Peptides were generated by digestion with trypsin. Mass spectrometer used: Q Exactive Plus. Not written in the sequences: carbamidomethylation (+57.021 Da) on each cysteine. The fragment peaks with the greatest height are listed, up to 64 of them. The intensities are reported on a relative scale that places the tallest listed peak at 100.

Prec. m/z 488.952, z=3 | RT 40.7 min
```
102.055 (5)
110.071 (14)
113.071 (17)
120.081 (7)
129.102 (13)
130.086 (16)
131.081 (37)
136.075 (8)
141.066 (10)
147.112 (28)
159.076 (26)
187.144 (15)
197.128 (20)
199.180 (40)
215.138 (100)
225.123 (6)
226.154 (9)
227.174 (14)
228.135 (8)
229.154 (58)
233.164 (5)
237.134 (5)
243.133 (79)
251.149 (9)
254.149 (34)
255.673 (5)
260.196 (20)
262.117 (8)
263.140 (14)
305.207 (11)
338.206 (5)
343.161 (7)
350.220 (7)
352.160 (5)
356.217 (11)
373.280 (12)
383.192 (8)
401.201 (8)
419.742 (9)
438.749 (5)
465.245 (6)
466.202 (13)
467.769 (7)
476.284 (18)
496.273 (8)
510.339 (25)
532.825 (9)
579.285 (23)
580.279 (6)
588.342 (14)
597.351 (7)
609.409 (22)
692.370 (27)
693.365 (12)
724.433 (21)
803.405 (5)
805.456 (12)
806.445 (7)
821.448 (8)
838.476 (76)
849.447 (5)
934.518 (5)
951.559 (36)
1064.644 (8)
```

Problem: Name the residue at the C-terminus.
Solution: Lysine, written K.

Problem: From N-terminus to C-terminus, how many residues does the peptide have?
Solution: Length: 13 residues.

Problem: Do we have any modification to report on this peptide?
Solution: No, there is none to report.

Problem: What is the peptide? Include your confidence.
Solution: GTIEIINDVHILK
Posterior probability: 99%

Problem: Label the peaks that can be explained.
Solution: 147.112: y1 | 260.196: y2 | 373.280: y3 | 187.144: y3++ | 510.339: y4 | 255.673: y4++ | 609.409: y5 | 305.207: y5++ | 724.433: y6 | 838.476: y7 | 419.742: y7++ | 951.559: y8 | 476.284: y8++ | 1064.644: y9 | 532.825: y9++ | 597.351: y10++ | 159.076: b2 | 401.201: b4 | 129.102: y1-H2O | 130.086: y1-NH3 | 821.448: y7-NH3 | 467.769: y8-NH3++ | 588.342: y10-H2O++ | 141.066: b2-H2O | 254.149: b3-H2O | 383.192: b4-H2O | 496.273: b5-H2O | 131.081: a2 | 197.128: int(TI-H2O) | 199.180: int(II-CO) | 215.138: int(TI) | 225.123: int(IE-H2O) | 227.174: int(II) | 228.135: int(IN) | 237.134: int(VH) | 243.133: int(IE) | 251.149: int(HI) | 338.206: int(IEI-H2O) | 343.161: int(IND) | 350.220: int(VHI) | 352.160: int(DVH) | 356.217: int(IEI) | 465.245: int(DVHI) | 466.202: int(NDVH) | 102.055: immonium E | 110.071: immonium H

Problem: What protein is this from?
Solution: 60S acidic ribosomal protein P0 (NEZAVI_LOCUS14393, A0A9P0MW24), residues 150 to 162 (other genes whose proteins hold it: 2).

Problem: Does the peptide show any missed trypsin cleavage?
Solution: Missed sites: 0.

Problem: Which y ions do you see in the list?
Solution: y1, y2, y3, y4, y5, y6, y7, y8, y9 and y10.

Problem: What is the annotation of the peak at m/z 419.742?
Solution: At m/z 419.742 the ion is y7++, which denotes the last 7 residues (NDVHILK), charge 2+.